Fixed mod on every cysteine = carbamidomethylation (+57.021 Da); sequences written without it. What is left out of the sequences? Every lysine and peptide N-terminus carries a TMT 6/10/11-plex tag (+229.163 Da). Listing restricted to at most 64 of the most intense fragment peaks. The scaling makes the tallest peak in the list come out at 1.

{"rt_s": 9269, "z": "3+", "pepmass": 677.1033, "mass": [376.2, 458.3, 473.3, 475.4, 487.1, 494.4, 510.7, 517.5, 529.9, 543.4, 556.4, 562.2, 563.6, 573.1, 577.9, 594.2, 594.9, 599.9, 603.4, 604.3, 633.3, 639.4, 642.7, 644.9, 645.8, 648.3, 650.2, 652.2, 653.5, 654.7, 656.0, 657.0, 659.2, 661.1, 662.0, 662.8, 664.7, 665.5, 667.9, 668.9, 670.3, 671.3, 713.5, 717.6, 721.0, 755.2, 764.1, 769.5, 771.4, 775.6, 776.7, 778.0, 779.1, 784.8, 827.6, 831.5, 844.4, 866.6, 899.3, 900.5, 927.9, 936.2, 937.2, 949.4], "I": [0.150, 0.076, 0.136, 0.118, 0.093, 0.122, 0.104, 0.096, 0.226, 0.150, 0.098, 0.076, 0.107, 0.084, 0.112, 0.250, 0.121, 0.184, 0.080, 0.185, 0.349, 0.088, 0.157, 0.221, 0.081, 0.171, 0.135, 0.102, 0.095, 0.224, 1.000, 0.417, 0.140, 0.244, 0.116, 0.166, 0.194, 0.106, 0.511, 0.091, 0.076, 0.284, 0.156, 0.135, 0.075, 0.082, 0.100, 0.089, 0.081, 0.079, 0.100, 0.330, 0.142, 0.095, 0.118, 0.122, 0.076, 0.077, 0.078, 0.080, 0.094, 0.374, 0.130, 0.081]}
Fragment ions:
y1 +K	376.2
y2 +V	475.4
y3 +E	604.3
y4 +L	717.6
y5 +N	831.5
b6^2+	543.4
b7^2+ +L	599.9
b9^2+ +NL	713.5
b10^2+ +E	778.0
y2-NH3	458.3
p-H2O^3+	671.3
Best hit: LSKGQILNLEVK
Match confidence: 99%
Modifications: only the fixed ones
Elemental formula: C84[13C]12H168N19[15N]3O24
Calculated mass: 2028.2915 Da
Precursor error: -1.7 ppm
Share of listed intensity explained: 18%
Bond coverage: 6 of 11
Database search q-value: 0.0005
Neutral mass: 2028.288 Da

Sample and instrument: The sample was sourced from Rattus norvegicus. Recorded for this sample: strain: Han Wistar (RjHan:WI); time: 12 weeks on diet; diet: CDAA and CSAA animals mixed in one TMT plex. Enzyme: trypsin. Fragmentation: CID; instrument: Orbitrap Fusion Lumos. The fragment scans are low resolution (about ±0.5 m/z).